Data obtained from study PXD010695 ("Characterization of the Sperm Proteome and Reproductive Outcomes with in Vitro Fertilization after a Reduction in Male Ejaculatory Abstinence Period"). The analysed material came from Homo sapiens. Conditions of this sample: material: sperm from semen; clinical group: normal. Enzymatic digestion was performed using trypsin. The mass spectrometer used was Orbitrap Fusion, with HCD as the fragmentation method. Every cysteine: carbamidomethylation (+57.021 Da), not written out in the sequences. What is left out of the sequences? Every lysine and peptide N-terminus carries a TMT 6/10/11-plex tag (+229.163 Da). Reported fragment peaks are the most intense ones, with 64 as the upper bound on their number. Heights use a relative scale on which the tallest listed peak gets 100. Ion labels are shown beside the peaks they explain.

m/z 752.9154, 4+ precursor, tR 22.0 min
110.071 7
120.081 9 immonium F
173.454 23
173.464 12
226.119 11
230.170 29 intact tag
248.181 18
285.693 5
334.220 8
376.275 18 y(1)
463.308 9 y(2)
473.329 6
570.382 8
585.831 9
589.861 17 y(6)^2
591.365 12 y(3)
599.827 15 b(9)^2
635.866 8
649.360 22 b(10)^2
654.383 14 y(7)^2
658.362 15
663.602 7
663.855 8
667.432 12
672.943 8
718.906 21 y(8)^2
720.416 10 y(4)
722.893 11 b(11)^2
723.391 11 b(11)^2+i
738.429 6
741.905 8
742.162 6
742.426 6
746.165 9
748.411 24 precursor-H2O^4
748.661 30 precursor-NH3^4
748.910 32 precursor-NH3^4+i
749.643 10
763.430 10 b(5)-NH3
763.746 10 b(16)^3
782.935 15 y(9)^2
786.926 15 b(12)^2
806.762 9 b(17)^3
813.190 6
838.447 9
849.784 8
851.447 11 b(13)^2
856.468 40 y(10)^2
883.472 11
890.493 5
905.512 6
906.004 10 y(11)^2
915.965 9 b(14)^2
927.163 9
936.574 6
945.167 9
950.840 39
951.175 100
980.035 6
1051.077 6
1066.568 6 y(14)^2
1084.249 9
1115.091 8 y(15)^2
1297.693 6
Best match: ERPPAPSSFVFQEETKEQSK
Match confidence: 0.99
PTMs: only the fixed ones | Molecular formula: C126[13C]12H217N30[15N]3O41 | Share of listed intensity explained: 49% | Bonds covered: 12 of 19 | Source protein: A-kinase anchor protein 12 (AKAP12, Q02952) | Position in protein: 1219-1238 | Protein's organism: Homo sapiens